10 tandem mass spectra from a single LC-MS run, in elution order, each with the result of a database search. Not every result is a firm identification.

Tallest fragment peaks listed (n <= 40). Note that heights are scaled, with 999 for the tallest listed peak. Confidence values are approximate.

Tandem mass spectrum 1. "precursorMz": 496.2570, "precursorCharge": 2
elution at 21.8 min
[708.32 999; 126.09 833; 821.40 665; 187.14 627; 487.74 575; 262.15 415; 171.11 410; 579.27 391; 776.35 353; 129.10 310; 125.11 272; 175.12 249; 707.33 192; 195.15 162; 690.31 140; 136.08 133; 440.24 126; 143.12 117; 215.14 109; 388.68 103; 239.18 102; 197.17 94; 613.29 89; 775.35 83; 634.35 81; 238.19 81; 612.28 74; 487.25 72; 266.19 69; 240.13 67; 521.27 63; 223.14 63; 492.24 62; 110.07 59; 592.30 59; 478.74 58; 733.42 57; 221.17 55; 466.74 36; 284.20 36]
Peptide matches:
1) (+42.01)-KLESTESR (confidence 90%)
Precursor error: +1.3 ppm; Cleavages seen: 6 of 7; Measured neutral mass: 990.499 Da
Ions assigned:
- 708.32: y6
- 821.40: y7
- 487.74: precursor-17^2
- 262.15: y2
- 171.11: b1
- 579.27: y5
- 175.12: y1
- 690.31: y6-18
- 143.12: a1
- 487.25: precursor-18^2
- 266.19: b2-18
- 492.24: y4
- 284.20: b2

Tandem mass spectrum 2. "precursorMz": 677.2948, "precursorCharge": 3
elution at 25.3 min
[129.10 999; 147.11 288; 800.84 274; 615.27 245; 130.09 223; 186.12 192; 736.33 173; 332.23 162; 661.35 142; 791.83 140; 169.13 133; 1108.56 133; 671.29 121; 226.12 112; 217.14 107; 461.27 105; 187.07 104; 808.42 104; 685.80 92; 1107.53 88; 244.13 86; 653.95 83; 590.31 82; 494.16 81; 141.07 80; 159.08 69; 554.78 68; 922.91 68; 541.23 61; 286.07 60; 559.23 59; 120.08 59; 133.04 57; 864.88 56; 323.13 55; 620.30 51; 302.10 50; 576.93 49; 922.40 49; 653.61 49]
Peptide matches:
1) KGEDNWAELMEVNHDDK (confidence 45%)
2) something else (confidence 55%)
Measured neutral mass: 2028.863 Da
Ions assigned:
- 129.10: y1-18
- 147.11: y1
- 800.84: y13^2
- 615.27: y10^2
- 130.09: y1-17
- 186.12: b2
- 671.29: precursor-18^3
- 244.13: y2-18
- 922.91: y15^2
- 302.10: internal GED

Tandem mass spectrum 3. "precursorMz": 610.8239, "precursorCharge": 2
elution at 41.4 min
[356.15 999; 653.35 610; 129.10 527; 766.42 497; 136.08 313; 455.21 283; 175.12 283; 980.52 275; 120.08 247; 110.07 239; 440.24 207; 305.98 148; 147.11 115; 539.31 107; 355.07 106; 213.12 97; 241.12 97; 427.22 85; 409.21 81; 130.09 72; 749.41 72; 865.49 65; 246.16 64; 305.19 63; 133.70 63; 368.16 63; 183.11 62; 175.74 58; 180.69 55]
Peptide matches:
1) (+26.02)-VDDVINVAGHR (confidence 90%)
Precursor error: +1.9 ppm; Cleavages seen: 7 of 10; Measured neutral mass: 1219.633 Da
Ions assigned:
- 356.15: b3
- 653.35: y6
- 766.42: y7
- 455.21: b4
- 175.12: y1
- 980.52: y9
- 110.07: immonium H
- 440.24: y4
- 539.31: y5
- 213.12: a2
- 241.12: b2
- 427.22: a4
- 749.41: y7-17
- 865.49: y8

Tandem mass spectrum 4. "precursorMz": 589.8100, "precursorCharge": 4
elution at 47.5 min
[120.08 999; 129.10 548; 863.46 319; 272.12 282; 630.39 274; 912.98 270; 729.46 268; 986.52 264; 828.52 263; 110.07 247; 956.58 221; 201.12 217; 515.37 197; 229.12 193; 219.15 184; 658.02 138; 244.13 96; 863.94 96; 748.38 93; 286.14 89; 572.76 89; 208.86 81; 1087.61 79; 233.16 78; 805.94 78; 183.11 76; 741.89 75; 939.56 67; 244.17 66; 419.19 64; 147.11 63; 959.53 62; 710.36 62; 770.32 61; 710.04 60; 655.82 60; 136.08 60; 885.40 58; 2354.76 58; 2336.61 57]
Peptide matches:
1) IN(+0.98)GVFVDKEEHMQVVDLVRK (confidence 98%)
Precursor error: -6.3 ppm; Cleavages seen: 15 of 19; Measured neutral mass: 2355.211 Da
Ions assigned:
- 120.08: immonium F
- 129.10: y1-18
- 863.46: y14^2
- 272.12: internal N(+0.98)GV
- 630.39: y5
- 912.98: y15^2
- 729.46: y6
- 986.52: y16^2
- 828.52: y7
- 110.07: immonium H
- 956.58: y8
- 201.12: a2
- 515.37: y4
- 229.12: b2
- 658.02: y16^3
- 244.13: internal DK
- 863.94: b15^2
- 748.38: y19^3
- 286.14: b3
- 1087.61: y9
- 805.94: y13^2
- 741.89: y12^2
- 939.56: y8-17
- 419.19: internal N(+0.98)GVF
- 147.11: y1
- 710.04: y18^3

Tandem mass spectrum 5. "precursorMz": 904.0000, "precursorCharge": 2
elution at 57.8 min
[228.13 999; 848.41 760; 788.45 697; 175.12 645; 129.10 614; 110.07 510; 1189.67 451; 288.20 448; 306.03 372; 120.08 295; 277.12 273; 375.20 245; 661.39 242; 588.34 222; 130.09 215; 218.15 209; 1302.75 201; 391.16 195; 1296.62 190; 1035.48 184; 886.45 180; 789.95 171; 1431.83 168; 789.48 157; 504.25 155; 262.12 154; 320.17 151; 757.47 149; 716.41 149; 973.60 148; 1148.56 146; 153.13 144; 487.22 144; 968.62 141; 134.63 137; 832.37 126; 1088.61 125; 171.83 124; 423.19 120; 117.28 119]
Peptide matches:
1) LNFELTDALKTGITAAK selected as M+1 (confidence 99%)
Cleavages seen: 9 of 16; Measured neutral mass: 1805.985 Da (M+1 peak)
Ions assigned:
- 228.13: b2
- 129.10: y1-18
- 1189.67: y12
- 120.08: immonium F
- 375.20: b3
- 661.39: y7
- 130.09: y1-17
- 218.15: y2
- 1302.75: y13
- 391.16: internal NFE
- 789.95: y15^2
- 1431.83: y14
- 789.48: y8
- 504.25: b4
- 716.41: y14^2
- 973.60: y10
- 487.22: b4-17
- 1088.61: y11

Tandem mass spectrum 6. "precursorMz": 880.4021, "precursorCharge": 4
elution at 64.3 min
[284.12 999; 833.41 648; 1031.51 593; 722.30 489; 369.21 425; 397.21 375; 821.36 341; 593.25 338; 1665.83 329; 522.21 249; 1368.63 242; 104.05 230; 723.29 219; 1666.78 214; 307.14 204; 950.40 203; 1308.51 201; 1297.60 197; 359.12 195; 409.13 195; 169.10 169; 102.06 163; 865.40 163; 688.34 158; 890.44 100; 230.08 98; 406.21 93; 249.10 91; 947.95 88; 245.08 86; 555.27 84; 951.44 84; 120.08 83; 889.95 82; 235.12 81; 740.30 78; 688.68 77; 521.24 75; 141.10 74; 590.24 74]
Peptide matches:
1) (+42.01)-SHC(+57.02)IAEVENDEMPADLPSLAADFVESKDVC(+57.02)K (confidence 40%)
2) something else (confidence 60%)
Measured neutral mass: 3517.579 Da
Ions assigned:
- 284.12: internal PAD
- 833.41: y15^2
- 1031.51: y19^2
- 722.30: b6-18
- 369.21: internal PSLA
- 397.21: internal PADL
- 821.36: b7-18
- 593.25: b5-18
- 1665.83: y15
- 522.21: b4-18
- 1368.63: y12
- 104.05: immonium M
- 307.14: y2
- 950.40: b8-18
- 1308.51: b11-18
- 1297.60: y11
- 359.12: internal END
- 409.13: b3-18
- 169.10: internal PA
- 102.06: a1
- 865.40: y7
- 230.08: internal ND
- 406.21: y3
- 249.10: b2-18
- 245.08: internal DE
- 555.27: internal PSLAAD
- 120.08: immonium F
- 889.95: y16^2
- 740.30: b6
- 521.24: y4
- 141.10: internal PA-28
- 590.24: b10-18^2

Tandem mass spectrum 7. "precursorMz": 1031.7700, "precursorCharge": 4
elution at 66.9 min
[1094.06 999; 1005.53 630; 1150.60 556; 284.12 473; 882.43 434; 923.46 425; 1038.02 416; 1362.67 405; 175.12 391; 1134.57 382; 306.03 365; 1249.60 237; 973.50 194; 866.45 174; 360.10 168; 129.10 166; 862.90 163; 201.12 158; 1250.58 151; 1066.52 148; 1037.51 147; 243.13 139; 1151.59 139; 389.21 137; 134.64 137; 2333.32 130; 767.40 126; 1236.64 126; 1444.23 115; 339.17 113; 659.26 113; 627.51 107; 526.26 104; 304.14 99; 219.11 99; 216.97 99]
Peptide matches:
1) EVQKGGPADLAGLEDEDVIIEVNGVNVLDEPYEKVVDR selected as M+1 (confidence 90%)
Cleavages seen: 16 of 37; Measured neutral mass: 4123.051 Da (M+1 peak)
Ions assigned:
- 1094.06: y19^2
- 1005.53: y8
- 1150.60: y20^2
- 284.12: internal PAD
- 882.43: b9
- 923.46: y16^2
- 1038.02: y18^2 iso1
- 1362.67: y11
- 175.12: y1
- 1134.57: y9
- 1249.60: y10
- 866.45: y15^2
- 360.10: internal DED
- 862.90: b17^2
- 201.12: a2
- 1037.51: y18^2
- 243.13: b4^2
- 389.21: y3
- 767.40: b8
- 1236.64: b13
- 1444.23: y25^2
- 339.17: b3-18

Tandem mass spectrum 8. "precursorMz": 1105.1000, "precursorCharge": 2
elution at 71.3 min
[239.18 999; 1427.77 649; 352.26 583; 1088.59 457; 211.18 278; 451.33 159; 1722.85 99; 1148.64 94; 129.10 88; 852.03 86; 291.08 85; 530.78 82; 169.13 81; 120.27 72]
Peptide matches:
1) (+26.02)-VLIVSEDPELPYMRPPLSK (confidence 40%)
2) something else (confidence 60%)
Measured neutral mass: 2208.185 Da
Ions assigned:
- 239.18: b2
- 1427.77: y12
- 352.26: b3
- 1088.59: y9
- 211.18: a2
- 451.33: b4
- 129.10: y1-18

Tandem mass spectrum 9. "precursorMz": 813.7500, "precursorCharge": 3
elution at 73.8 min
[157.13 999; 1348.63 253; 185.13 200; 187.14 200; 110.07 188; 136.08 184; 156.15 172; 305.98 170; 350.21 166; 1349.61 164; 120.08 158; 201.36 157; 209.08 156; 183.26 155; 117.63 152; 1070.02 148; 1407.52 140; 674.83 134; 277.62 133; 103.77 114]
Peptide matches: none found
Measured neutral mass: 2438.228 Da

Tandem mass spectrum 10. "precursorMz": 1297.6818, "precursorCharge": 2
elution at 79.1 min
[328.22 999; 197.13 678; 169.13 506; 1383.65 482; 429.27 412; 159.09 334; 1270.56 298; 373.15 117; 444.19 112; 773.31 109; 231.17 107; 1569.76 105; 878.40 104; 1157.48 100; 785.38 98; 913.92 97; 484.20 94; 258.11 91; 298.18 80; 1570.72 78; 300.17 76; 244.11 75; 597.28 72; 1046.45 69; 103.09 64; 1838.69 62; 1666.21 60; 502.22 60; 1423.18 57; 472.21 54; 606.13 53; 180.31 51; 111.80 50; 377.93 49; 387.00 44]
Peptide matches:
1) DSSTWTVDHQLLWGEALLITPVL (confidence 90%)
Precursor error: +2.4 ppm; Cleavages seen: 9 of 22; Measured neutral mass: 2593.349 Da
Ions assigned:
- 328.22: y3
- 197.13: internal PV
- 169.13: internal PV-28
- 1383.65: b12
- 429.27: y4
- 159.09: immonium W
- 1270.56: b11
- 373.15: internal WGE
- 444.19: internal WGEA
- 231.17: y2
- 1569.76: b13
- 878.40: b15^2
- 1157.48: b10
- 785.38: b13^2
- 913.92: b16^2
- 258.11: internal GEA
- 298.18: internal TPV
- 300.17: internal LW
- 244.11: internal WG

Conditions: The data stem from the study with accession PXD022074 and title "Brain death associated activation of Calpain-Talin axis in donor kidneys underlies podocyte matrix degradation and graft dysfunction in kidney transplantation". Source organism: Homo sapiens. Sample details: run type: fraction series; material: kidney cortex biopsy, pooled; fraction: gel slice 11. Digestion protease: trypsin. The peptides were measured on Q Exactive HF.